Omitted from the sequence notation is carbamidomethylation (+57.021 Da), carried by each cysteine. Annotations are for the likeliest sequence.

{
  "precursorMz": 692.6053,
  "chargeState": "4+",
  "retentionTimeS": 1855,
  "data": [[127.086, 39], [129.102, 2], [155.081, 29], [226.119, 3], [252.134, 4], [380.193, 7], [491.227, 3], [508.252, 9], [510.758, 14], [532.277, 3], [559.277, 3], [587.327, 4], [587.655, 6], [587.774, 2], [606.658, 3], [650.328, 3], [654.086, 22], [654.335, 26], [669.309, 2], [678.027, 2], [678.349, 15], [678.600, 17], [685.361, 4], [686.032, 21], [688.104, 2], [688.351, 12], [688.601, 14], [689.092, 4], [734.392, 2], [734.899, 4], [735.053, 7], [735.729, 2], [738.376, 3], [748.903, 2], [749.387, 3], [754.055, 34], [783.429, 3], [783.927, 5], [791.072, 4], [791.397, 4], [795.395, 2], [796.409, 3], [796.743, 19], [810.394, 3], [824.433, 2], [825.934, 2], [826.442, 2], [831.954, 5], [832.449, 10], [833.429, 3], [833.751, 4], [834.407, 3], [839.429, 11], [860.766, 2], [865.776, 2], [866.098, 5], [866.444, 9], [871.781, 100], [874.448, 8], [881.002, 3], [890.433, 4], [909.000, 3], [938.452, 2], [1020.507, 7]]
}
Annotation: y7 738.376 | y8 795.395 | y10 1020.507 | y10^2+ 510.758 | y15^2+ 748.903 | y17^2+ 825.934 | y20^3+ 678.027 | y22^3+ 735.053 | y23^3+ 754.055 | y24^3+ 796.743 | y25^3+ 839.429 | y26^3+ 871.781 | y26^4+ 654.086 | y27^4+ 678.349 | b2 155.081 | b3 252.134 | b4 380.193 | b5 508.252 | b11^2+ 559.277 | b18^2+ 874.448 | y1-18 129.102 | b5-17 491.227 | a2 127.086 | prec-18^4+ 688.104 | prec-17^4+ 688.351 | internal-PQ 226.119 | y26^4+ M+1 654.335 | y27^4+ M+1 678.600 | prec-17^4+ M+1 688.601 | y17^2+ M+1 826.442
Leading candidate: GPPQQGGNRPQGPPPPGKPQGPPPQGDK (prob. 0.90)
Mass error: -1.1 ppm; Share of listed intensity explained: 75%; From protein: Basic salivary proline-rich protein 1 (PRB1, P04280); Location: 242-269; Measured neutral mass: 2766.392 Da

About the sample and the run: The sample is from Homo sapiens. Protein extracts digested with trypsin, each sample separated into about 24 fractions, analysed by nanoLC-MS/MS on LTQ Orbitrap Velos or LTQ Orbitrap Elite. Fragmentation by HCD.